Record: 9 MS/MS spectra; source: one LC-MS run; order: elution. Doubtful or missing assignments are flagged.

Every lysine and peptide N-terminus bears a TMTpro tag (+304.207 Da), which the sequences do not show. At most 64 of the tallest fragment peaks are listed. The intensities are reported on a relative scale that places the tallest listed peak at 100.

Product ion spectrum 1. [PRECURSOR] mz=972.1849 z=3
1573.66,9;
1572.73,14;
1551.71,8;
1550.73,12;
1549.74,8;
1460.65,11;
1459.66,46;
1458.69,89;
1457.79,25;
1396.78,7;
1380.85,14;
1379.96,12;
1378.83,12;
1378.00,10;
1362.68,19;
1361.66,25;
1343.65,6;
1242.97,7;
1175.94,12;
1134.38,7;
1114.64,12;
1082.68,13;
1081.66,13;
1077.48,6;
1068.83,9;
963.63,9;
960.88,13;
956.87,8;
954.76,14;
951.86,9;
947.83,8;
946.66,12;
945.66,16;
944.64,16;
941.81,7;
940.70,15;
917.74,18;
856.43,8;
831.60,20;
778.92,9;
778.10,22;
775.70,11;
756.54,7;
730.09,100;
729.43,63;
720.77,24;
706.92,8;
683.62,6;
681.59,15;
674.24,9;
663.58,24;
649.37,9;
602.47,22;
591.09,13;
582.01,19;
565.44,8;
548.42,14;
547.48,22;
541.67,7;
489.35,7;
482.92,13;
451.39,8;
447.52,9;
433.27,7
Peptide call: EIGNLLHPSVPISN(+0.98)DEDVDNK (60%) / EIGNLLHPSVPISNDEDVDNK isolated at M+1 (10%) / EIGN(+0.98)LLHPSVPISNDEDVDNK (5%) / anything else (25%)
Ions assigned, taking the likeliest candidate:
m/z 451.39: y1
m/z 565.44: y2
m/z 1550.73: y11
m/z 917.74: y14++
m/z 944.64: b6
m/z 1081.66: b7
m/z 541.67: b7++
m/z 1068.83: b17++
m/z 433.27: y1-H2O
m/z 547.48: b2 or y2-H2O
m/z 831.60: b5 or b13++
m/z 1175.94: b19++ or y19-H2O++
m/z 1551.71: y11 isotope

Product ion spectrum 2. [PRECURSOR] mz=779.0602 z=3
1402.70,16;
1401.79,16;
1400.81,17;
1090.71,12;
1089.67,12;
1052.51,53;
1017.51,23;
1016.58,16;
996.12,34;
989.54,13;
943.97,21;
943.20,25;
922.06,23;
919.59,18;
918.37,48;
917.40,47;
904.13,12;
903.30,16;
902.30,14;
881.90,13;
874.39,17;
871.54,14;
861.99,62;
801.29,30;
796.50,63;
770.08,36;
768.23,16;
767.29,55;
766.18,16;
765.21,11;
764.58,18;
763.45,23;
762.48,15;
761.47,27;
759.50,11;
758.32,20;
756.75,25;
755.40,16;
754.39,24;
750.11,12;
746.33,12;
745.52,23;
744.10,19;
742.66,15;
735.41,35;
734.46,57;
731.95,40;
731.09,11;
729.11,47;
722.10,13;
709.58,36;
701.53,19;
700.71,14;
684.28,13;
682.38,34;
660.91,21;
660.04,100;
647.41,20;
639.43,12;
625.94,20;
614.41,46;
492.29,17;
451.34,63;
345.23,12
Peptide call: NDLSPASSGNAVYDFFIGR isolated at M+1 (60%) / NDLSPASSGN(+0.98)AVYDFFIGR (30%)
The extra dalton could be deamidation or an isotope peak.
Ions assigned, taking the likeliest candidate:
m/z 345.23: y3
m/z 492.29: y4
m/z 639.43: y5
m/z 754.39: y6
m/z 917.40: y7
m/z 1016.58: y8
m/z 801.29: y15++
m/z 647.41: b3
m/z 734.46: b4
m/z 902.30: b6
m/z 989.54: b7
m/z 660.04: b11++
m/z 709.58: b12++
m/z 922.06: b15++
m/z 1052.51: b17++
m/z 735.41: b4 isotope

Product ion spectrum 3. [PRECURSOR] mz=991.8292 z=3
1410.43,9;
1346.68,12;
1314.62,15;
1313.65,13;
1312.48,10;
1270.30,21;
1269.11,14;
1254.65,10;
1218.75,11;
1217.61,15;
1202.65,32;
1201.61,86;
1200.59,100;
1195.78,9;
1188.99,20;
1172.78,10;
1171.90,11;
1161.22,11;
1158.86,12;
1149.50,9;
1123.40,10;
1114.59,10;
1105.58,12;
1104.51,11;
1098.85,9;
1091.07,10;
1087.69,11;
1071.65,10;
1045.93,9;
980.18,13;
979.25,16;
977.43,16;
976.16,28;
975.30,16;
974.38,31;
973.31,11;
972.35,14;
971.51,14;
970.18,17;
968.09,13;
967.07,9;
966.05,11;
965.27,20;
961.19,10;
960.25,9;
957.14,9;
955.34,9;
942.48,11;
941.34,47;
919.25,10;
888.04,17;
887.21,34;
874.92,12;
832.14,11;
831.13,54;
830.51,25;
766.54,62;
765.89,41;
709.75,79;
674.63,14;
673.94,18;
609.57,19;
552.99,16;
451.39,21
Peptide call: IENEENAIEAIELPEPEAMELER isolated at M+1 (90%)
Explained intensity: 31%
Ions assigned:
m/z 974.38: y8
m/z 1200.59: y10
m/z 1313.65: y11
m/z 1104.51: b7
m/z 1217.61: b8
m/z 1346.68: b9
m/z 765.89: b11++
m/z 830.51: b12++
m/z 887.21: b13++
m/z 975.30: y8 isotope
m/z 1201.61: y10 isotope
m/z 1218.75: b8 isotope

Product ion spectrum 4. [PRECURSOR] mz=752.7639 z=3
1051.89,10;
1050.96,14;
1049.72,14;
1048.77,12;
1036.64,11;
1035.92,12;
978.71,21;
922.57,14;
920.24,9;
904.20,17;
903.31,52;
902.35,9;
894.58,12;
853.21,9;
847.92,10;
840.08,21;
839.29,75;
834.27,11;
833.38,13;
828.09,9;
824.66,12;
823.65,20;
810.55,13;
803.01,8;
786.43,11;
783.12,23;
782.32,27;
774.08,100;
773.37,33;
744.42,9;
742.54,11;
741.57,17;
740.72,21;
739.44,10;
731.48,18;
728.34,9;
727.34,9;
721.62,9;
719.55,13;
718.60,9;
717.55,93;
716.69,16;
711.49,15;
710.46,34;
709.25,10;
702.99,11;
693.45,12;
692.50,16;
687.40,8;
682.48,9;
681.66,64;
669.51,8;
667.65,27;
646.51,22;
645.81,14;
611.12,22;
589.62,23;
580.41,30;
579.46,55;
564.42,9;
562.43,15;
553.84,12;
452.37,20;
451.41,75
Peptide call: MVGQLSEGAIAAIMQK isolated at M+1 (98%)
Explained intensity: 40%
Ions assigned:
m/z 451.41: y1
m/z 579.46: y2
m/z 710.46: y3
m/z 823.65: y4
m/z 894.58: y5
m/z 1049.72: b7
m/z 553.84: b8++
m/z 589.62: b9++
m/z 681.66: b11++
m/z 773.37: b13++
m/z 839.29: b14++
m/z 903.31: b15++
m/z 564.42: a3
m/z 692.50: y3-H2O or a4
m/z 452.37: y1 isotope
m/z 711.49: y3 isotope
m/z 824.66: y4 isotope

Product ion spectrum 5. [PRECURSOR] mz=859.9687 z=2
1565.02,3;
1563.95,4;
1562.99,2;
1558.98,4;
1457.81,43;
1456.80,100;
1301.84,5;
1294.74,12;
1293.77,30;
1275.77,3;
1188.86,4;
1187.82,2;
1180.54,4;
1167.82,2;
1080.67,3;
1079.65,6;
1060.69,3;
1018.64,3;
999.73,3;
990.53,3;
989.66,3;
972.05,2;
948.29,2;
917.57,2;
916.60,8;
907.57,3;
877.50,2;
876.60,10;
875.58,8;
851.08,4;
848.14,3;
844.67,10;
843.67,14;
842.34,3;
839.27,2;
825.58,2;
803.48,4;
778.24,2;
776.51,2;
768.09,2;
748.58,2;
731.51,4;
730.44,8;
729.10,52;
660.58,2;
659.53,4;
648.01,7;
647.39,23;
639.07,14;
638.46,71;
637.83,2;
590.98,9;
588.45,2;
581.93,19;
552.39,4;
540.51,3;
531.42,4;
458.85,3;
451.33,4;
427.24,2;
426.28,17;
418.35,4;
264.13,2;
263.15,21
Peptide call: LAQEGIYTLYPF (98%)
Explained intensity: 41%
Ions assigned:
m/z 263.15: y2
m/z 426.28: y3
m/z 1301.84: y11
m/z 418.35: b1
m/z 1079.65: b7
m/z 1293.77: b9
m/z 1456.80: b10
m/z 1275.77: b9-H2O
m/z 851.08: parent-H2O++
m/z 427.24: y3 isotope
m/z 1080.67: b7 isotope
m/z 1294.74: b9 isotope
m/z 1457.81: b10 isotope

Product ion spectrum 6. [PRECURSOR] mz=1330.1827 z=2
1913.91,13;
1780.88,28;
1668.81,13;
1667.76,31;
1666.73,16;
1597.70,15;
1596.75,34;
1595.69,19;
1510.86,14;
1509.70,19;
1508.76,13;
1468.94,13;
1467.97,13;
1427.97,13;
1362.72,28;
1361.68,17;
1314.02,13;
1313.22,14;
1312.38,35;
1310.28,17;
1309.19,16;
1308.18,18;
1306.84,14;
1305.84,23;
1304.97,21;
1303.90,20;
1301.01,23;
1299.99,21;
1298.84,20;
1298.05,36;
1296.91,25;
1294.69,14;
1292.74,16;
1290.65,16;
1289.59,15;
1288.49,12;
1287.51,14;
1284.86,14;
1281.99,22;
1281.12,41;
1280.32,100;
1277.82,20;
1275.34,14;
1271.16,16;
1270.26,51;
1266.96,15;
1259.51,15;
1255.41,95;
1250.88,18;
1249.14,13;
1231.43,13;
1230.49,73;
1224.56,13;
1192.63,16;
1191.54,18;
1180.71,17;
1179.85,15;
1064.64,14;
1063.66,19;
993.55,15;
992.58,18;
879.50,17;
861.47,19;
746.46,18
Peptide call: ESASSILASFGLSNEDLEELSR isolated at M+1 (70%) / ESASSILASFGLSN(+0.98)EDLEELSR (20%)
The extra dalton could be deamidation or an isotope peak.
Ions assigned, taking the likeliest candidate:
m/z 746.46: y6
m/z 1191.54: y10
m/z 1361.68: y12
m/z 1508.76: y13
m/z 1595.69: y14
m/z 1666.73: y15
m/z 879.50: b6
m/z 992.58: b7
m/z 1063.66: b8
m/z 1298.05: b10
m/z 1467.97: b12
m/z 1780.88: b15-NH3
m/z 861.47: y7 or b6-H2O
m/z 1064.64: b8 isotope
m/z 1192.63: y10 isotope
m/z 1468.94: b12 isotope

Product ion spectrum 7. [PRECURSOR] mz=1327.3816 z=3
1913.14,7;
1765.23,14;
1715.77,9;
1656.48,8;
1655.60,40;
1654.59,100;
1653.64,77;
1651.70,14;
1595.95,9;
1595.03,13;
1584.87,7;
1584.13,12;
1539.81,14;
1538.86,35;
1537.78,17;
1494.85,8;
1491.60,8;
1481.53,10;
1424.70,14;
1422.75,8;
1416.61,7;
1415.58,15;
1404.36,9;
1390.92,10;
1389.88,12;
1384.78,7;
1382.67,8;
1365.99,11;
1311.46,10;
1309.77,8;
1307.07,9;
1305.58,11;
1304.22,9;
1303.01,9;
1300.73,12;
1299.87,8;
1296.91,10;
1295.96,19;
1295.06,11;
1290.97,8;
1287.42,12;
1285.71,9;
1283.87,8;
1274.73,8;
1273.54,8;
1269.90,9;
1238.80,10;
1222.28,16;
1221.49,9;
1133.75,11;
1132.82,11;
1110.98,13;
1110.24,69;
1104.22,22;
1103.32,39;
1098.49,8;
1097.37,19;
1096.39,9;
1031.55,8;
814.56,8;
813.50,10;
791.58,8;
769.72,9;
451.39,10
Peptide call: FFVDGQWTHDPSEPIVTSQLGTVN(+0.98)NIIQVK isolated at M+1 (30%) / FFVDGQWTHDPSEPIVTSQ(+0.98)LGTVNNIIQVK isolated at M+1 (25%) / FFVDGQWTHDPSEPIVTSQLGTVNN(+0.98)IIQVK isolated at M+1 (20%) / FFVDGQ(+0.98)WTHDPSEPIVTSQLGTVNNIIQVK isolated at M+1 (5%) / anything else (20%)
Ions assigned, taking the likeliest candidate:
m/z 451.39: y1
m/z 791.58: y4
m/z 1133.75: y7
m/z 1491.60: y24++
m/z 1584.13: y26++
m/z 813.50: b4
m/z 1285.71: b8
m/z 1422.75: b9
m/z 1537.78: b10
m/z 769.72: b10++
m/z 1238.80: b19++
m/z 1295.06: b20++
m/z 1481.53: b24++
m/z 1595.03: b26++
m/z 1651.70: b27++
m/z 1715.77: b28++
m/z 1765.23: b29++

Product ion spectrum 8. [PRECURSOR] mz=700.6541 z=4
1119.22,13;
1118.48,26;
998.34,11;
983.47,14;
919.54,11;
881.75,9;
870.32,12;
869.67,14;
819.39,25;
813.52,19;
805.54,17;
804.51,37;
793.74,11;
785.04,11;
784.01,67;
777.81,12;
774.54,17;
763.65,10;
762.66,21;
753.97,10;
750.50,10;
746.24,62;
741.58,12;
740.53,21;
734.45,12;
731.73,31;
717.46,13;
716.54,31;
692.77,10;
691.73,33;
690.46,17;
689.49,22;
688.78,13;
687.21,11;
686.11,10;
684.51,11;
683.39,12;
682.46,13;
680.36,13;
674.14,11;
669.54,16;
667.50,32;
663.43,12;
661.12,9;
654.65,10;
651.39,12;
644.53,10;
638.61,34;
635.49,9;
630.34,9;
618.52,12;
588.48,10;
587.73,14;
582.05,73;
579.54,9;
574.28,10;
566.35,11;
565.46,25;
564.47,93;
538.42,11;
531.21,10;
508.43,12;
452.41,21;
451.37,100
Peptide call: AVTLDPNFLDAYINLGNVLK isolated at M+1 (50%) / AVTLDPN(+0.98)FLDAYINLGNVLK (35%) / AVTLDPNFLDAYIN(+0.98)LGNVLK (10%)
The extra dalton could be deamidation or an isotope peak.
Ions assigned, taking the likeliest candidate:
m/z 451.37: y1
m/z 564.47: y2
m/z 663.43: y3
m/z 762.66: y11++
m/z 998.34: y15++
m/z 689.49: b4
m/z 804.51: b5
m/z 582.05: b8++
m/z 638.61: b9++
m/z 731.73: b11++
m/z 869.67: b13++
m/z 1118.48: b18++
m/z 452.41: y1 isotope
m/z 565.46: y2 isotope
m/z 805.54: b5 isotope

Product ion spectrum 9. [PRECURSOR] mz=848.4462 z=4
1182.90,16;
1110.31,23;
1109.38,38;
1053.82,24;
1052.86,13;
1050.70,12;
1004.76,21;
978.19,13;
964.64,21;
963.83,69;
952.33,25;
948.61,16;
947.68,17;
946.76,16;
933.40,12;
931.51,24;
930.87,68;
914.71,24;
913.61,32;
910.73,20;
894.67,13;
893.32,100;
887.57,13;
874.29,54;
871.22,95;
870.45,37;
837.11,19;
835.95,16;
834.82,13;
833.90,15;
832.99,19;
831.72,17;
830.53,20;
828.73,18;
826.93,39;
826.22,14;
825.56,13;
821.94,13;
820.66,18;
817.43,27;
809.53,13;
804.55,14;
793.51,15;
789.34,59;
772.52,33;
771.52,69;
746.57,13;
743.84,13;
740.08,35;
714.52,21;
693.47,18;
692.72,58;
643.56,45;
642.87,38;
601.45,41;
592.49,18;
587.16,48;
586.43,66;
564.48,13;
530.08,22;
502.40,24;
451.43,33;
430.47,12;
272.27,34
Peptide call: ASEPGLAQLLVDQIYENAM(+15.99)IAAGLVDDPR isolated at M+1 (85%) / ASEPGLAQLLVDQIYEN(+0.98)AM(+15.99)IAAGLVDDPR (10%)
The extra dalton could be deamidation or an isotope peak.
Explained intensity: 28%
Ions assigned, taking the likeliest candidate:
m/z 272.27: y2
m/z 502.40: y4
m/z 601.45: y5
m/z 714.52: y6
m/z 771.52: y7
m/z 913.61: y9
m/z 826.22: y15++
m/z 946.76: y17++
m/z 1053.82: y19++
m/z 592.49: b3
m/z 746.57: b5
m/z 870.45: b14++
m/z 952.33: b15++
m/z 1109.38: b18++
m/z 1182.90: b19++
m/z 825.56: y8-NH3
m/z 564.48: a3
m/z 772.52: y7 isotope
m/z 914.71: y9 isotope

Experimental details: The origin of the sample is Homo sapiens. Trypsin digestion with RapiGest, TMTpro 16plex labelling, C18 SPE, Accucore150 column 180 min gradient, Orbitrap Fusion Lumos, MS3 TMT with real-time search. Sample details: strain: HEK293T; material: cultured cells; extract: AHA-labelled newly synthesized proteins, streptavidin enrichment. Proteins were subjected to digestion with trypsin. MS/MS on Orbitrap Fusion Lumos, fragmentation by CID. Expect fragment mass errors of up to 0.5 m/z.